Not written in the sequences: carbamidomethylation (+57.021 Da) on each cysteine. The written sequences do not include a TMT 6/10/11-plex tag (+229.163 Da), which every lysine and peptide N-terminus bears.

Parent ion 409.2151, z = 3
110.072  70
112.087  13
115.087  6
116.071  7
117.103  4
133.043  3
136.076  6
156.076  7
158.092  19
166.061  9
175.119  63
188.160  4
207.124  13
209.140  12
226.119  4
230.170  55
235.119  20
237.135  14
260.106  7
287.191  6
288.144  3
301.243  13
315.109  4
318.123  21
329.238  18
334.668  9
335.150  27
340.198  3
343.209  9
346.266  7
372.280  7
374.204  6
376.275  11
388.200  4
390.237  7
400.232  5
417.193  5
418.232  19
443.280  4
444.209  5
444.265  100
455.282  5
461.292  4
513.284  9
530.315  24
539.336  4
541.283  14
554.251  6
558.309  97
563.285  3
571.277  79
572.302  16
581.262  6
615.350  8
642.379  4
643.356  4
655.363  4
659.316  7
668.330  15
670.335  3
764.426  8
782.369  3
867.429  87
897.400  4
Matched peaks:
m/z 444.265: b2+
m/z 558.309: b3+
m/z 571.277: y4+
m/z 110.072: immonium H
m/z 175.119: y1+
m/z 230.170: whole tag
m/z 335.150: y2+
m/z 530.315: a3+
m/z 318.123: y2-NH3+
m/z 235.119: int. PH
m/z 158.092: y1-NH3+
m/z 329.238: b1+
m/z 668.330: y5+
m/z 541.283: b3-NH3+
m/z 237.135: int. HV
m/z 207.124: int. PH-CO
m/z 301.243: a1+
m/z 112.087: immonium R-NH3
m/z 209.140: int. HV-CO
m/z 334.668: y5++
m/z 260.106: int. VC
m/z 554.251: y4-NH3+
m/z 417.193: y3-NH3+
m/z 655.363: b4+
m/z 897.400: y7+
m/z 388.200: b5-NH3++
m/z 782.369: y6+
m/z 133.043: immonium C(cam)
Top hit: VDNPHVCR
Certainty: 99%
Runners-up: none
Modifications: only the fixed ones
Formula: C48[13C]4H85N16[15N]O15S
Explained intensity: 70%
Bond coverage: 6 of 7
From protein: Epidermal growth factor receptor (EGFR, P00533)
Position in protein: 769-776
Taxon: Homo sapiens
Measured neutral mass: 1224.623 Da
Termini: one end was not made by the enzyme

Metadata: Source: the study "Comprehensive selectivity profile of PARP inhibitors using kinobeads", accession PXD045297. The sample originates from Homo sapiens. The sample: material: lysate mix of HEK293, K-562, HepG2 cells and placenta; method: kinobeads pull-down, TMT labelled. Digestion enzyme: trypsin.